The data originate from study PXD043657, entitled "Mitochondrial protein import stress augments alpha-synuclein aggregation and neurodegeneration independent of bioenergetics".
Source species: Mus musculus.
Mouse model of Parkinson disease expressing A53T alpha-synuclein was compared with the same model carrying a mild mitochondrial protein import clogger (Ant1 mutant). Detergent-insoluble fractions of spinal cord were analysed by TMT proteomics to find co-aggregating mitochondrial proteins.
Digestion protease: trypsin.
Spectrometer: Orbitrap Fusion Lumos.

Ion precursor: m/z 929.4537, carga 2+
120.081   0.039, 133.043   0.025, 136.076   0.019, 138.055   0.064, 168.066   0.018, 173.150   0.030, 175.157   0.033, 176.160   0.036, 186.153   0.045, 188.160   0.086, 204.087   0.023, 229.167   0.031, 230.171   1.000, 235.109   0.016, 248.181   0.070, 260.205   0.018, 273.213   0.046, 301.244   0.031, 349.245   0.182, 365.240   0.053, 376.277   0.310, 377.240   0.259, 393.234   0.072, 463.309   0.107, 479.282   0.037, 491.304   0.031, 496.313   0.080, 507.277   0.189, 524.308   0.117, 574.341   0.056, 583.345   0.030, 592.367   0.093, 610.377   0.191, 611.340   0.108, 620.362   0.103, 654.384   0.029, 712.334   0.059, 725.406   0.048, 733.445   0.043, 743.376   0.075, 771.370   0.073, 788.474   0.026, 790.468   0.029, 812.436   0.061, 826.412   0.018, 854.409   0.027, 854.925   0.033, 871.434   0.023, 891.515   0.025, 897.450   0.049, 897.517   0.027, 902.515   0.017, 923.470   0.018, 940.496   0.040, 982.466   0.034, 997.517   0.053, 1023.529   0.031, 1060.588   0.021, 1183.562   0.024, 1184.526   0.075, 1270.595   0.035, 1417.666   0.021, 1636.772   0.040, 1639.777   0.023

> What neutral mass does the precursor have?
Evaluating 2 × (m/z − 1.00728) gives 1856.893 Da.

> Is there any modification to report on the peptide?
Yes. Modification(s): a TMT 6/10/11-plex tag on the N-terminus, carbamidomethylation on C4, oxidation on M5 and a TMT 6/10/11-plex tag on K11.

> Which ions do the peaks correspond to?
230.17 [tag ion]; 376.28 [y1]; 377.24 [b1]; 610.38 [y3]; 349.25 [a1]; 524.31 [b2]; 611.34 [b3]; 463.31 [y2]; 592.37 [y3-H2O]; 496.31 [a2]; 743.38 [a4]; 1184.53 [b8-CH4SO]; 771.37 [b4]; 812.44 [y5]; 897.45 [p-CH4SO²⁺]; 725.41 [y4]; 940.50 [y6]; 120.08 [immonium F]; 1270.60 [y9-CH4SO]; 982.47 [b6-CH4SO]; 1023.53 [y7-CH4SO]; 583.35 [a3]; 854.41 [b5-CH4SO]; 133.04 [immonium C(cam)]; 1183.56 [y8-CH4SO]; 1417.67 [y10-CH4SO]; 923.47 [y6-NH3]

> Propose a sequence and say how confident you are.
[TMT6plex]-FFSC[Carbamidomethyl]M[Oxidation]QSDFSK[TMT6plex] 99%

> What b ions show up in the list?
b1, b2, b3 and b4.

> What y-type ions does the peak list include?
y1, y2, y3, y4, y5 and y6.

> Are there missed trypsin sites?
Count: 0.